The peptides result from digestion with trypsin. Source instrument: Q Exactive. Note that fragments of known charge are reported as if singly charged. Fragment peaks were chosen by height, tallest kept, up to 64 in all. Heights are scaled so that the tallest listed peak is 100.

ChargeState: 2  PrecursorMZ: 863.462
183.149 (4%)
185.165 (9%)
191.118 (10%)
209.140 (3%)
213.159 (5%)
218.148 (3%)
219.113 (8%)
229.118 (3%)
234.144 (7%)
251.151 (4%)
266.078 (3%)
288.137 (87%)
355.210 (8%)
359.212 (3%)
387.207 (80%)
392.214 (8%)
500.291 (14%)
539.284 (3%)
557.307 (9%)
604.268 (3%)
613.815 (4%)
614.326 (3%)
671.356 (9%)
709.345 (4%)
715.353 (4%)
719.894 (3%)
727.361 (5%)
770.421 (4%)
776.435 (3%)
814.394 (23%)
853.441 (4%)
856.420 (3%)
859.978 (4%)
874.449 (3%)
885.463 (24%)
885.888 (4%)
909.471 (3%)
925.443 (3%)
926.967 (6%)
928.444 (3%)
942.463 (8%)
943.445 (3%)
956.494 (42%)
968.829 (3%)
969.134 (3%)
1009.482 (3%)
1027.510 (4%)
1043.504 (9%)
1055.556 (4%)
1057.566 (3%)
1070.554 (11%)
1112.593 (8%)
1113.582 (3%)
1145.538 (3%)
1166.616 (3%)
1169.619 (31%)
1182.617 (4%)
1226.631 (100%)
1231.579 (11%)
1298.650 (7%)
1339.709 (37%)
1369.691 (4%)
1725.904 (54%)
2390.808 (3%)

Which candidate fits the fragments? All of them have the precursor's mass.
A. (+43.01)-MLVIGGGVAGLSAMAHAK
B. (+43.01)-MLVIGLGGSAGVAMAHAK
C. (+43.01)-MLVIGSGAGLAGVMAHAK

A, which is (+43.01)-MLVIGGGVAGLSAMAHAK. b and y ions that find a matching peak: 20 for A, 12 for B and 13 for C.

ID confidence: 0.85
Annotation:
1226.631	y14
288.137	b2
387.207	b3
1725.904	p
956.494	y10
1339.709	y15
1169.619	b13
885.463	y9
500.291	b4
557.307	b5
185.165	int(LV-CO)
671.356	b7
355.210	y3
1112.593	y12
213.159	int(LV)
715.353	y7
1055.556	y11
770.421	b8
613.815	y14²⁺
359.212	a3
776.435	y17²⁺
719.894	y16²⁺
218.148	y2
614.326	b6